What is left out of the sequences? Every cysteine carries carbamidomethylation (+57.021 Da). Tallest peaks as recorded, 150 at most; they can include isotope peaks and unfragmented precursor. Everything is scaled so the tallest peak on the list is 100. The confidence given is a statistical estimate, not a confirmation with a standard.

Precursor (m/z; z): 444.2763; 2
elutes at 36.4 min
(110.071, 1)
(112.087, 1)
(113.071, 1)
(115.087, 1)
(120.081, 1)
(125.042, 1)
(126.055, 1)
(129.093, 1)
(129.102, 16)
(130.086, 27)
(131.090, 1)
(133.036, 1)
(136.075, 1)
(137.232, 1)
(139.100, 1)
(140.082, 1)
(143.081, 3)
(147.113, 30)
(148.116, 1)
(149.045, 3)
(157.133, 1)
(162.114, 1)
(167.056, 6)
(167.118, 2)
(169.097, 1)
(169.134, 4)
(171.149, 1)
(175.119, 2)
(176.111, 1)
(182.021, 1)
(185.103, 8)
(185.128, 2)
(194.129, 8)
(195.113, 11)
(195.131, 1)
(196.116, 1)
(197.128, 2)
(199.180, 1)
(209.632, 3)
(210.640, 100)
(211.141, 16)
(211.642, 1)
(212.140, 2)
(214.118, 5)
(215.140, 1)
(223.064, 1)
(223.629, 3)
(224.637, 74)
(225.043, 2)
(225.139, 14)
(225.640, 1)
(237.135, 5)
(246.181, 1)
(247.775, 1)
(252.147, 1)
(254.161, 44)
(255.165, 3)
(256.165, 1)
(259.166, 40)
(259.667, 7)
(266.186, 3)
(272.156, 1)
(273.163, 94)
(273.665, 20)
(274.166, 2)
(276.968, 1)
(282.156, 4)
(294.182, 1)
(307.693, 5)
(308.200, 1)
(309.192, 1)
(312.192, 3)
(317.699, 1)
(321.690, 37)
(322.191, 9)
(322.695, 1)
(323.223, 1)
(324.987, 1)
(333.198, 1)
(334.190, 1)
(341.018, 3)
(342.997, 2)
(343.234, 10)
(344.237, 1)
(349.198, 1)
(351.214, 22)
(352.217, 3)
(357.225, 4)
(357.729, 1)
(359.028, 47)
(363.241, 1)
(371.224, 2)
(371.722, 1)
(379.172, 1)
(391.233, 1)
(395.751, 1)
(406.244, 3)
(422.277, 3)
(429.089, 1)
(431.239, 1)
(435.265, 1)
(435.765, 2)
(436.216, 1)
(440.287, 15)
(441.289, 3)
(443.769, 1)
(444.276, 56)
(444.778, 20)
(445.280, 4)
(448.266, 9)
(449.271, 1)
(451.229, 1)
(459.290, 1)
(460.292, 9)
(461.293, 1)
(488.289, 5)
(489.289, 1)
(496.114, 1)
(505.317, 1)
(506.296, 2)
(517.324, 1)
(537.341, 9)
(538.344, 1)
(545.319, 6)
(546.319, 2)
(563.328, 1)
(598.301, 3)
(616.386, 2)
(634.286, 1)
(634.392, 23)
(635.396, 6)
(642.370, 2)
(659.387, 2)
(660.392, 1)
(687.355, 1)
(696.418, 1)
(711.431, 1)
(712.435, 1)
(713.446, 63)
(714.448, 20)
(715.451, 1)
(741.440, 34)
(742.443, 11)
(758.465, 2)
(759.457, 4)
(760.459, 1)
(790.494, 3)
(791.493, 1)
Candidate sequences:
#1 PRPPPPVK (99%)
Modified residues: none; Formula: C42H70N12O9; Theoretical neutral mass: 886.5389 Da; Mass error: -0.9 ppm; Intensity explained: 68%; Bond coverage: 7 of 7; From protein: Xaa-Arg dipeptidase (PM20D2, Q8IYS1); Residues: 148-155; Observed mass: 886.538 Da; Order not shown by the fragments: none
Annotated peaks: 112.087 R-NH3 immonium; 129.102 y1-H2O; 130.086 y1-NH3; 131.090 y1-NH3 M+1; 147.113 y1; 148.116 y1 M+1; 167.118 internal PP-CO; 169.134 internal PV-CO; 195.113 internal PP; 196.116 internal PP M+1; 197.128 internal PV; 224.637 b4²⁺; 225.139 b4²⁺ M+1; 225.640 b4²⁺ M+2; 237.135 b2-NH3; 246.181 y2; 254.161 b2; 255.165 b2 M+1; 256.165 b2 M+2; 273.163 b5²⁺; 273.665 b5²⁺ M+1; 274.166 b5²⁺ M+2; 294.182 internal PPV; 317.699 y6²⁺; 321.690 b6²⁺; 322.191 b6²⁺ M+1; 322.695 b6²⁺ M+2; 334.190 b3-NH3; 343.234 y3; 344.237 y3 M+1; 351.214 b3; 352.217 b3 M+1; 371.224 b7²⁺; 391.233 internal PPPV; 395.751 y7²⁺; 422.277 y4-H2O; 431.239 b4-NH3; 435.765 prec-NH3²⁺; 440.287 y4; 441.289 y4 M+1; 444.276 prec²⁺; 444.778 prec²⁺ M+1; 445.280 prec²⁺ M+2; 448.266 b4; 449.271 b4 M+1; 488.289 internal PPPPV; 489.289 internal PPPPV M+1; 517.324 a5; 537.341 y5; 538.344 y5 M+1; 545.319 b5; 546.319 b5 M+1; 634.392 y6; 635.396 y6 M+1; 642.370 b6; 713.446 a7; 714.448 a7 M+1; 715.451 a7 M+2; 741.440 b7; 742.443 b7 M+1; 790.494 y7; 791.493 y7 M+1

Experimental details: Organism(s): Homo sapiens. Fragmentation technique: HCD.